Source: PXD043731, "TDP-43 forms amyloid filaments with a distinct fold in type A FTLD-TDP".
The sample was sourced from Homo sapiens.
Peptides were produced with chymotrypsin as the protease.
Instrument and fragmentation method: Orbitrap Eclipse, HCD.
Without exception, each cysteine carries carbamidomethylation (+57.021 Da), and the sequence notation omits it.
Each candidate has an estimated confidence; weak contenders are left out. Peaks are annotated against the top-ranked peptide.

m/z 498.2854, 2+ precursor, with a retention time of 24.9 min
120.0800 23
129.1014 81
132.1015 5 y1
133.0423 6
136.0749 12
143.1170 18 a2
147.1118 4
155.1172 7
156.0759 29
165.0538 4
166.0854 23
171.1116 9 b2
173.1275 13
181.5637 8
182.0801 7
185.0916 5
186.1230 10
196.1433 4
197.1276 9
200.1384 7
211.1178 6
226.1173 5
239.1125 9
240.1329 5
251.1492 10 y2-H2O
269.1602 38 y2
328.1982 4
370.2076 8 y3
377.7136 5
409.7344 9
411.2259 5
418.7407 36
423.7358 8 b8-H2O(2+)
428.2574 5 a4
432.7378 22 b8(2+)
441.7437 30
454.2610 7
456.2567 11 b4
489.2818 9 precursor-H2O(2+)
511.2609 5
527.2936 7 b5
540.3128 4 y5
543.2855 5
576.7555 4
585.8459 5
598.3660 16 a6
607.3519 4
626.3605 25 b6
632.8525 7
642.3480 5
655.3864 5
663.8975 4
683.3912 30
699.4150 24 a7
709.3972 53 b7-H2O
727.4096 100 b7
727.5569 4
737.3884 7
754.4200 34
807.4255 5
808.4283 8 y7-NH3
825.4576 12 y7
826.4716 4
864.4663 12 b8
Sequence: AVERAVTHL
ID confidence: firm
Modified residues: none
Mass error: +0.3 ppm
Matched intensity: 45%
Protein's organism: Homo sapiens
Measured neutral mass: 994.556 Da
Order not fixed by the main ion series: A1-V2, E3-R4